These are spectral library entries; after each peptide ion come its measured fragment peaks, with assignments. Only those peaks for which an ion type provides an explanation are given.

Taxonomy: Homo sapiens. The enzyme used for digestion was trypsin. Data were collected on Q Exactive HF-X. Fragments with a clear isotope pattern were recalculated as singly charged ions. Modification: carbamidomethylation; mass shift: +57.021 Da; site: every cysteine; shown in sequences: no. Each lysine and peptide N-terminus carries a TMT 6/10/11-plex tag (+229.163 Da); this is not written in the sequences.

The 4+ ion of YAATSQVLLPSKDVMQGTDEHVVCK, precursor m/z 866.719
101.071 (6) "Imm-Q"
110.071 (63) "Imm-H"
198.087 (4) "int. SQ-H2O"
209.140 (8) "int. HV-CO"
213.160 (2) "int. VL"
216.098 (9) "int. SQ"
230.170 (50) "intact tag"
237.135 (9) "int. HV"
249.098 (7) "int. EH-H2O"
267.109 (14) "int. EH"
315.166 (3) "int. SQV"
318.192 (2) "y3++"
348.167 (3) "int. EHV-H2O"
365.239 (5) "a1"
366.177 (6) "int. EHV"
376.276 (29) "y1"
382.135 (3) "int. DEH"
393.233 (15) "b1"
464.271 (13) "b2"
535.307 (21) "b3"
536.306 (73) "y2"
608.360 (2) "a4"
618.345 (3) "b4-H2O"
635.375 (100) "y3"
636.356 (24) "b4"
657.377 (13) "int. PSKD"
705.377 (23) "b5-H2O"
723.387 (18) "b5"
734.443 (53) "y4"
756.446 (7) "int. PSKDV"
823.451 (4) "a6"
833.435 (32) "b6-H2O"
851.446 (79) "b6"
871.502 (28) "y5"
887.486 (7) "int. PSKDVM"
922.521 (4) "a7"
950.514 (74) "b7"
982.535 (6) "y6-H2O"
1000.545 (13) "y6"
1063.599 (41) "b8"
1115.572 (6) "y7"
1176.683 (22) "b9"
1216.623 (3) "y8"
1273.641 (9) "y9"
1288.174 (2) "b20-H2O++"
1384.677 (4) "y10-NH3"
1532.741 (4) "y11"
1631.809 (4) "y12"
1718.031 (4) "b12"
1833.054 (18) "b13"
1932.125 (9) "b14"
2063.163 (11) "b15"
2248.251 (3) "b17"
2270.163 (10) "y16-H2O"
2288.179 (72) "y16"
2401.267 (17) "y17"
2446.293 (3) "b19-H2O"
2464.318 (21) "b19"
2514.348 (9) "y18"
2565.365 (7) "a20"
2593.359 (31) "b20"
2702.422 (10) "a21"
2730.419 (15) "b21"
2829.487 (5) "b22"
2928.559 (2) "b23"
Chance of being right: 0.99